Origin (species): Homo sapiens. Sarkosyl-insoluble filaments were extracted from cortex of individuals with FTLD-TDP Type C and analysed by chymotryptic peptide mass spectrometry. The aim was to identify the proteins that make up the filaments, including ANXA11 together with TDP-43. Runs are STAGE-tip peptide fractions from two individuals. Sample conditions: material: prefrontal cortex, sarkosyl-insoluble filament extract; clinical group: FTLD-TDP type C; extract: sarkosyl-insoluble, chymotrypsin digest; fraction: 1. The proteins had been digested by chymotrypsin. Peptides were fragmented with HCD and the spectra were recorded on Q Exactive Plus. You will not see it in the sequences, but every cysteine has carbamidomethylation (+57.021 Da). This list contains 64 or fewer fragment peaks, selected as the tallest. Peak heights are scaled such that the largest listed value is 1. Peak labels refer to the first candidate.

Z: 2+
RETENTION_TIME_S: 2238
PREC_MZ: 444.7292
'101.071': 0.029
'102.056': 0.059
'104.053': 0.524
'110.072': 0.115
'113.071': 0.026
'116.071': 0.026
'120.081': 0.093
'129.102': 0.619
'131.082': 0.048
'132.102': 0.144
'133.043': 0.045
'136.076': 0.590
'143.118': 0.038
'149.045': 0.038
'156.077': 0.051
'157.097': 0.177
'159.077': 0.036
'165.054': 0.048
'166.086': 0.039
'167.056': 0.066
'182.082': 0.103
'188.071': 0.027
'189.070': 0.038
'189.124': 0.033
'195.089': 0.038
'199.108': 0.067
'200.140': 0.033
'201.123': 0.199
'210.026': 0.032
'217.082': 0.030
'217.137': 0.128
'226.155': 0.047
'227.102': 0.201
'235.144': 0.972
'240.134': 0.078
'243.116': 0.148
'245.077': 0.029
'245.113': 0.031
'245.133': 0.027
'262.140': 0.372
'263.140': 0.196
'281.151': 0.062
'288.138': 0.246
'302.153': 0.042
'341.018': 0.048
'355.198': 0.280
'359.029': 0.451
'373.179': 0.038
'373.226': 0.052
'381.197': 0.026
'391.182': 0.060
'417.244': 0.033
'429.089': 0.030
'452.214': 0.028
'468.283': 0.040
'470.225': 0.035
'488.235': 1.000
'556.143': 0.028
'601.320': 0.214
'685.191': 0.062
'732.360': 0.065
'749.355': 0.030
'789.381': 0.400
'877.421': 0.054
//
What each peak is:
ion	m/z
imm E	102.06
imm M	104.05
a2	129.10
b2	157.10
internal-GM	189.07
internal-PE-28	199.11
internal-ML-28	217.14
internal-PE	227.10
y2-17	245.11
internal-ML	245.13
y2	262.14
b3	288.14
internal-GML	302.15
internal-PEK	355.20
y3	391.18
internal-LPEK	468.28
y4-18	470.23
y4	488.24
y5	601.32
y6	732.36
y7	789.38
Potential peptides:
1) VGMLPEKD (secure, 99%)
Modifications: none
Precursor mass error: +1.8 ppm
Share of listed intensity explained: 52%
Species: Homo sapiens